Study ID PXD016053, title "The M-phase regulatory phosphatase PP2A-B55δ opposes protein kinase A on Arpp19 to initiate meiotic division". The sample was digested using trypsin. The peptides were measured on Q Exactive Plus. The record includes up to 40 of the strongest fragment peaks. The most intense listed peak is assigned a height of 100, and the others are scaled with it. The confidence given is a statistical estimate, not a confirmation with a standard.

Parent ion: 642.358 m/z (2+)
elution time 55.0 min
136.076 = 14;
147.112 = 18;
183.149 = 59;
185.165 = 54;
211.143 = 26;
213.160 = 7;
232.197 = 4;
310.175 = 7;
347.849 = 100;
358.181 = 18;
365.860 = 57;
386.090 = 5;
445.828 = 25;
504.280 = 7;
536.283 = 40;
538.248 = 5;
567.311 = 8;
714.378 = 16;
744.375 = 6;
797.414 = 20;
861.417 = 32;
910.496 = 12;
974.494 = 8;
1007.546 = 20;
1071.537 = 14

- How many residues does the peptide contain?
  11 residues.

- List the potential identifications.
  VLPIM(+15.99)FGSLYK 99%

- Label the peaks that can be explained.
  136.08,imm. Y
147.11,y1+
185.17,a2+
213.16,b2+
310.18,y2+
358.18,internal PIM(+15.99)
504.28,y9-CH4SO++
536.28,y9++
567.31,y5+
714.38,y6+
797.41,y7-CH4SO+
861.42,y7+
910.50,y8-CH4SO+
974.49,y8+
1071.54,y9+

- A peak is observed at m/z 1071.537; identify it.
  Ion y9+ is the peak at m/z 1071.537: the last 9 residues (PIMFGSLYK), charge 1+.

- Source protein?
  Serine/threonine protein phosphatase 2A regulatory subunit (ppp2r5b.L, Q6DFL3), residues 380 to 390.

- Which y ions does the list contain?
  y1, y2, y5, y6, y7, y8 and y9.